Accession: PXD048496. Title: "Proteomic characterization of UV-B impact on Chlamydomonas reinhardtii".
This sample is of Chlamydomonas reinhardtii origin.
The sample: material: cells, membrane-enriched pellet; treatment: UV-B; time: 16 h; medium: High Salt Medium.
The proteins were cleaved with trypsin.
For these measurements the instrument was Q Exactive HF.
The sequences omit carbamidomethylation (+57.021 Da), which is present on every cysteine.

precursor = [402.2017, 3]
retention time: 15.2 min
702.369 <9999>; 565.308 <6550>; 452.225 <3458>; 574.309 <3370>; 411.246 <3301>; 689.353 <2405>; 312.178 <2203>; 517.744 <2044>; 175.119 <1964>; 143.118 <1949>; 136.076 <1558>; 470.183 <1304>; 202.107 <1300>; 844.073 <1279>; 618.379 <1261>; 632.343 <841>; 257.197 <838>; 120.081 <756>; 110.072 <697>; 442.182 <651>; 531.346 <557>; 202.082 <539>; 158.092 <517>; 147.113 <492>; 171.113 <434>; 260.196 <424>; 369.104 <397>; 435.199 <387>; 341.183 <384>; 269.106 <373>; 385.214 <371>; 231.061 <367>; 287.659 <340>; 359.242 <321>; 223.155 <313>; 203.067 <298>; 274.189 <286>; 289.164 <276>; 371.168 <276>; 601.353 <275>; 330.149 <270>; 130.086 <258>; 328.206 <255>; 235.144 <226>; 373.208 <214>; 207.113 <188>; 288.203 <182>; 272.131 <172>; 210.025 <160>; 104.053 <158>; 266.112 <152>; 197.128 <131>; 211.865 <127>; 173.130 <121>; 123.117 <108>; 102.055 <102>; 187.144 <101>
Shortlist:
#1 GLGGSMHIYNR (prob. 0.99)
Mods: none
Chemical formula: C51H81N17O15S
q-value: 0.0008
Protein's organism: Chlamydomonas reinhardtii
Observed mass: 1203.583 Da
Order not fixed by the main ion series: G1-L2, G3-M6
Peak assignments: y5 = 702.369, y4 = 565.308, y3 = 452.225, y9^2 = 517.744, y1 = 175.119, a2 = 143.118, imm. Y = 136.076, imm. H = 110.072, internal GGS = 202.082, y1-NH3 = 158.092, b2 = 171.113, y3-NH3 = 435.199, internal MH = 269.106, y2 = 289.164, imm. M = 104.053